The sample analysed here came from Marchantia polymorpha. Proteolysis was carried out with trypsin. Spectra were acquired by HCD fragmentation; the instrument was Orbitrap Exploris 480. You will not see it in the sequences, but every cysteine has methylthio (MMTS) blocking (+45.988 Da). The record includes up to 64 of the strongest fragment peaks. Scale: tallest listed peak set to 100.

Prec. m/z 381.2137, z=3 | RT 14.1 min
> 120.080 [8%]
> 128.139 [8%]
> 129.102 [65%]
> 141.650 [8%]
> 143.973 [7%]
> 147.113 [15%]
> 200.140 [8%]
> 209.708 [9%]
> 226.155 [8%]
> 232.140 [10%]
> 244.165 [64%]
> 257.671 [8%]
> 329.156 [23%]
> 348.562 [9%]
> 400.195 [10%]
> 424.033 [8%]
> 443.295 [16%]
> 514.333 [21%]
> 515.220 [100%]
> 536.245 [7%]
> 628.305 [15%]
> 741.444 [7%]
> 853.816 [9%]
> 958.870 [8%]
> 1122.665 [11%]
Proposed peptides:
#1 GRN(deam)ADLAAKPK 98%
Precursor mass error: -5.1 ppm; Bonds covered: 7 of 10; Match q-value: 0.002
Annotation: 129.10 is y1-H2O, 147.11 is y1, 200.14 is internal AK, 226.16 is y2-H2O, 244.17 is y2, 257.67 is y5^2+, 329.16 is b3, 400.20 is b4, 443.30 is y4, 514.33 is y5, 515.22 is b5, 628.31 is b6